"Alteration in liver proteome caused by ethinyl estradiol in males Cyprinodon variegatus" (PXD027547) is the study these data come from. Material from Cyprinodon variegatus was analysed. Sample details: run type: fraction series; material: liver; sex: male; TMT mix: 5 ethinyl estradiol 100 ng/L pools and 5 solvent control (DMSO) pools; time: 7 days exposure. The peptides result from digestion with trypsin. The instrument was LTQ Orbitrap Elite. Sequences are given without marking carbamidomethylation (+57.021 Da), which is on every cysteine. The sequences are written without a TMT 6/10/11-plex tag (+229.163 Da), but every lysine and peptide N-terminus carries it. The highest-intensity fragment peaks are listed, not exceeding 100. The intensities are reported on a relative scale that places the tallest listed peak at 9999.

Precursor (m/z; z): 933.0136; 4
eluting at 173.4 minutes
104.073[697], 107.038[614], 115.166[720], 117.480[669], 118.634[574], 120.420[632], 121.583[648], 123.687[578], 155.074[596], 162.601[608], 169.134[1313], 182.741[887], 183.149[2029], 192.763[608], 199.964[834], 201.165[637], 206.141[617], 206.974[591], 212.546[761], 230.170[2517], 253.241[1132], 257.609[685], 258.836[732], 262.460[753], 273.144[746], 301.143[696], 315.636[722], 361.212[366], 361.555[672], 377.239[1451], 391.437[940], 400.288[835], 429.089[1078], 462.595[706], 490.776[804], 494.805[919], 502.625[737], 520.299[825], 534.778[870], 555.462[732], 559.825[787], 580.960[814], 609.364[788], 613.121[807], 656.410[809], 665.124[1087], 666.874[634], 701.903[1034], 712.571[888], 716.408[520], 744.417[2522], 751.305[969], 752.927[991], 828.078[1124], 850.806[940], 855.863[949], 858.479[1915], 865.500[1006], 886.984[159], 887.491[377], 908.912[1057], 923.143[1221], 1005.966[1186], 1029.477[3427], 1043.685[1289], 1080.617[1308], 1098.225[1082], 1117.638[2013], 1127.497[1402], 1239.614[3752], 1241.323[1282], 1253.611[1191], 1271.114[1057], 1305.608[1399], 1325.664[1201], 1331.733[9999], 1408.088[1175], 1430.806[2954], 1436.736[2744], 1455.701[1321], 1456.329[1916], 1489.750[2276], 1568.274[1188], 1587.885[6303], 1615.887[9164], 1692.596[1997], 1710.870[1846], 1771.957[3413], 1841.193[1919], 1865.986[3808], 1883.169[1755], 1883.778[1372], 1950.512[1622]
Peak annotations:
- y9, 1029.477
- y11 +PL, 1239.614
- b4 2+, 494.805
- b5 +E, 1117.638
- b7 +VD, 1331.733
- b8 +V, 1430.806
- b9 2+ +G, 744.417
- b10 +Q, 1615.887
- b12 +VG, 1771.957
- b23-NH3 2+, 1456.329
- a10, 1587.885
- cleaved tag, 230.170
Peptide: KYTHEVDVGQVGVNVPIPVPLPMFSFTGSR
Chance of being right: 90%
Molecular formula: C166[13C]8H272N40[15N]2O46S; Calculated mass: 3728.0166 Da; Precursor error: +2.3 ppm; Bond coverage: 9 of 29; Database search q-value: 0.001; Source protein: Methylmalonate-semialdehyde/malonate-semialdehyde dehydrogenase [acylating], mitochondrial (A0A3Q2EJU0); Position in protein: 450-479; Species: Cyprinodon variegatus; Measured neutral mass: 3728.025 Da; Order not fixed by the main ion series: K1-H4, V6-D7, V11-G12, V13-V19, P20-L21, P22-R30